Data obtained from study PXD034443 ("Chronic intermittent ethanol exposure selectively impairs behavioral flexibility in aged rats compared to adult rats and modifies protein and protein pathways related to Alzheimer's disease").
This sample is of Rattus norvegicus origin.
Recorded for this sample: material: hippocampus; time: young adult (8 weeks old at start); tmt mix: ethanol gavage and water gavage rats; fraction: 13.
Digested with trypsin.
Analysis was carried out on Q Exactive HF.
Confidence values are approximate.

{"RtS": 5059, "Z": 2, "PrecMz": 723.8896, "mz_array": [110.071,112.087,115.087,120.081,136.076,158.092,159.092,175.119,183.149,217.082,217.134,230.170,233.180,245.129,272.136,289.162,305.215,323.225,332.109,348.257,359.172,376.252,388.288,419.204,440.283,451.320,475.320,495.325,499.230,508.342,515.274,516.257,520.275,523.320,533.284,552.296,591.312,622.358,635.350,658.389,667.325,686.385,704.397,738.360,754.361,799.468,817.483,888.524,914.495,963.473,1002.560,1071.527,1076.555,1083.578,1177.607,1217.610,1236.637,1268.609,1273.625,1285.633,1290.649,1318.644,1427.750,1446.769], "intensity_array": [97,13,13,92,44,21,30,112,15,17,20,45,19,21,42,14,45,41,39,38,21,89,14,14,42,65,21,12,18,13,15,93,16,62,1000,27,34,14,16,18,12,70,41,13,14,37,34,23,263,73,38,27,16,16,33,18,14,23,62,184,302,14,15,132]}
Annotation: 175.119: y1 +R, 289.162: y2 +N, 533.284: y4 +PF, 1071.527: y8, 376.252: b1 +[TMTpro]-A, 523.320: b2 +F, 686.385: b3 +Y, 799.468: b4 +L, 914.495: b5 +D, 158.092: y1-NH3, 272.136: y2-NH3, 419.204: y3-NH3, 515.274: y4-H2O, 516.257: y4-NH3, 348.257: a1, 495.325: a2, 658.389: a3, 1446.769: parent, 217.134: internal PF-CO, 245.129: internal PF, 359.172: internal PFN, 112.087: imm. R-NH3, 120.081: imm. F, 136.076: imm. Y, 305.215: intact tag
Leading candidate: [TMTpro]-AFYLDPFNR
Posterior probability: 99%
Other possibilities: none found
Modified residues: a TMTpro tag on the N-terminus | Chemical formula: C63[13C]7H100N14[15N]2O17 | Precursor mass error: +1.3 ppm | Source protein: ArfGAP with RhoGAP domain, ankyrin repeat and PH domain 2 (Arap2, A0ABK0LIB6) | Species: Rattus norvegicus | Measured neutral mass: 1445.765 Da